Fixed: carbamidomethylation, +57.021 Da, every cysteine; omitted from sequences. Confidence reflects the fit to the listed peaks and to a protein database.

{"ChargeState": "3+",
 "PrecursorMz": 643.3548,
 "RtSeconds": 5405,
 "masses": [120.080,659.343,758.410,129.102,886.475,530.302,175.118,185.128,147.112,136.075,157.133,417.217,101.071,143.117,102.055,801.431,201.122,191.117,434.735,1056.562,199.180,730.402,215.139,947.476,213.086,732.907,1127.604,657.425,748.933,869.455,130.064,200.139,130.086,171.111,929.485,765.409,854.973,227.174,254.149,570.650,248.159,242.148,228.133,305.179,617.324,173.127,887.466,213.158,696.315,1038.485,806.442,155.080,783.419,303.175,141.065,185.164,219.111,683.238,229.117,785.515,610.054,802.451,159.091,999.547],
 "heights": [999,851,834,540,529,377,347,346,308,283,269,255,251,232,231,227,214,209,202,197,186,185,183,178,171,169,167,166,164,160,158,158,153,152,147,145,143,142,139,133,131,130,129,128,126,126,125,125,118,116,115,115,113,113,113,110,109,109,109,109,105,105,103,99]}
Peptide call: LASLESTVAGLQVELNGAR
Confidence: 0.99
Elemental formula: C82H142N24O29; Monoisotopic mass: 1927.0375 Da; Intensity explained: 45%; Bond coverage: 11 of 18; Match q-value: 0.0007; Order not fixed by the main ion series: L1-A2, S3-V8, G17-A18
Interpreted peaks:
y6: 659.343
y7: 758.410
y8: 886.475
y5: 530.302
y1: 175.118
b2: 185.128
a2: 157.133
y4: 417.217
imm Q: 101.071
imm E: 102.055
b8: 801.431
y8-H2O 2+: 434.735
y10: 1056.562
y11: 1127.604
y8-NH3: 869.455
b10: 929.485
b3-H2O: 254.149
int. AGL: 242.148
int. VAG: 228.133
b8-H2O: 783.419
y3: 303.175
y9: 999.547

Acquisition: In terms of species, the sample is from Marchantia polymorpha. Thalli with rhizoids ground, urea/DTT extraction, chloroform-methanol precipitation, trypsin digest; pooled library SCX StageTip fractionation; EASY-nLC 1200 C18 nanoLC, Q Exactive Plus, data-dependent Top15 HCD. Sample conditions: run type: fraction series; material: thallus with rhizoids; pooled conditions: Tak-1, Tak-2, Mpfer-1, Mpmri-1; extract: strong cation exchange fractionation; fraction: SCX fraction 8. The sample was digested using trypsin. The instrument was Q Exactive Plus, and the fragmentation method was HCD.